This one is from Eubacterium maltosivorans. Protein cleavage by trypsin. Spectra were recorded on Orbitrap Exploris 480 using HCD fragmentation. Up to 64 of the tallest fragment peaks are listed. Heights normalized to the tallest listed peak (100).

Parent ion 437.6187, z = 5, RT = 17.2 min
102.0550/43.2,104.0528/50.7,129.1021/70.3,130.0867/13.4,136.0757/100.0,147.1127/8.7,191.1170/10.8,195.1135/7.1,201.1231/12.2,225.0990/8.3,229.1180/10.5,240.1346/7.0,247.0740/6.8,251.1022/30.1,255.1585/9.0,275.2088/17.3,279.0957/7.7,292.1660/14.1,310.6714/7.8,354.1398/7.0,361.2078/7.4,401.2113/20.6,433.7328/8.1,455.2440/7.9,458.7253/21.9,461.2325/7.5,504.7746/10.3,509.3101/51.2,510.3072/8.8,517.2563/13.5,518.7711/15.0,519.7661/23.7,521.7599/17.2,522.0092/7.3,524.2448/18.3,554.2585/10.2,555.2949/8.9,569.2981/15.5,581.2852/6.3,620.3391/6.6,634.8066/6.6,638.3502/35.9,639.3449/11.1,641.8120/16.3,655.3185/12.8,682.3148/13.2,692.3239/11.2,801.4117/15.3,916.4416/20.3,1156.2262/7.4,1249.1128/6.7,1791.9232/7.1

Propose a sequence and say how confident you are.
{"TSHEVQKVEVMDYEAYKK": 0.99}

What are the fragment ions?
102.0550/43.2 imm E,104.0528/50.7 imm M,129.1021/70.3 y1-H2O,130.0867/13.4 y1-NH3,136.0757/100.0 imm Y,147.1127/8.7 y1,191.1170/10.8 ?,195.1135/7.1 ?,201.1231/12.2 internal EV-CO,225.0990/8.3 internal SH,229.1180/10.5 internal EV,240.1346/7.0 ?,247.0740/6.8 internal MD,251.1022/30.1 internal DY-CO,255.1585/9.0 y4²⁺,275.2088/17.3 y2,279.0957/7.7 internal DY,292.1660/14.1 internal YK,310.6714/7.8 y5-H2O²⁺,354.1398/7.0 internal SHE,361.2078/7.4 ?,401.2113/20.6 y6²⁺,433.7328/8.1 ?,455.2440/7.9 b8²⁺,458.7253/21.9 y7²⁺,461.2325/7.5 ?,504.7746/10.3 ?,509.3101/51.2 y4,510.3072/8.8 ?,517.2563/13.5 ?,518.7711/15.0 ?,519.7661/23.7 b9²⁺,521.7599/17.2 ?,522.0092/7.3 ?,524.2448/18.3 y8²⁺,554.2585/10.2 b5,555.2949/8.9 ?,569.2981/15.5 b10²⁺,581.2852/6.3 ?,620.3391/6.6 y5-H2O,634.8066/6.6 ?,638.3502/35.9 y5,639.3449/11.1 ?,641.8120/16.3 ?,655.3185/12.8 ?,682.3148/13.2 b6,692.3239/11.2 b12²⁺,801.4117/15.3 y6,916.4416/20.3 y7,1156.2262/7.4 ?,1249.1128/6.7 ?,1791.9232/7.1 ?